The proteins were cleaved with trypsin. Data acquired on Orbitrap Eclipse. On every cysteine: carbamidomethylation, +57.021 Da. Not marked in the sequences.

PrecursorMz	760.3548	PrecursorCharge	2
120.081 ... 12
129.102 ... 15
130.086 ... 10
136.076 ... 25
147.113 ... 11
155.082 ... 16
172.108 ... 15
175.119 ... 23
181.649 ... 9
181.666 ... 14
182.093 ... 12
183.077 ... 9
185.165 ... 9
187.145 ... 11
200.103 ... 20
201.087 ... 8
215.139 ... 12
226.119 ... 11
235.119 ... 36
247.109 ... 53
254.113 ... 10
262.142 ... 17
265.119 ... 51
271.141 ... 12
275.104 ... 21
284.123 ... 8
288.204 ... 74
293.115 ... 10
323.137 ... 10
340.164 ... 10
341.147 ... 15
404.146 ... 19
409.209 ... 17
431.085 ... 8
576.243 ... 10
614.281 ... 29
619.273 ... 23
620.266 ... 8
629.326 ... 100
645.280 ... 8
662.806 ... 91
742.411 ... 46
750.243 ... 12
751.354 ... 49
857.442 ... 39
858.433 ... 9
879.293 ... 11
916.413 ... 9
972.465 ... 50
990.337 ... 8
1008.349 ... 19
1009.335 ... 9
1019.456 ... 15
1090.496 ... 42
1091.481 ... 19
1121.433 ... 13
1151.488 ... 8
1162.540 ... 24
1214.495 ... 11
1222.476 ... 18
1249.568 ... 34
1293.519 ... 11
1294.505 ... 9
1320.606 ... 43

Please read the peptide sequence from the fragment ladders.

Given a precursor m/z of 760.3548 and a charge of 2+, the neutral mass equals 1518.695 Da.

y series, C-terminal residue first, counted from water plus a proton (19.018):
y1 175.119: +156.101 = R
y2 288.204: +113.085 = L/I
y? 629.326: +341.122 = an unassigned stretch
y? 742.411: +113.085 = L/I
y? 857.442: +115.031 = D
y? 972.465: +115.023 = D
y? 1162.540: +190.075 = W(+3.99)
y? 1249.568: +87.028 = S
y? 1320.606: +71.038 = A
From the last y ion up to MH+: 199.10 = tentatively A + Q, order unknown

b ions, from the N-terminus, starting at a proton (1.007):
b2 200.103: +199.096 = tentatively A + Q, order unknown
b3 271.141: +71.038 = A

The steps fix <gap 199.096>ASW(kyn)DDL<gap 341.122>LR, where a mass stands for residues that they leave open. Read L as L or I.

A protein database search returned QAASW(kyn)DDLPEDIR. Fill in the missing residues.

Gap 199.096 -> QA (199.096)
Gap 341.122 -> PED (341.122)
Calculated mass 1518.695 Da; observed 1518.695 Da.

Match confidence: 90%
Assigned peaks: a2 at 172.108 | y1 at 175.119 | b2-H2O at 182.093 | b2-NH3 at 183.077 | b2 at 200.103 | b3-NH3 at 254.113 | b3 at 271.141 | y2 at 288.204 | b4-H2O at 340.164 | b4-NH3 at 341.147 | y5 at 629.326 | y6 at 742.411 | precursor-H2O²⁺ at 751.354 | y7 at 857.442 | y8 at 972.465 | y9 at 1162.540 | b11-H2O at 1214.495 | y10 at 1249.568 | y11 at 1320.606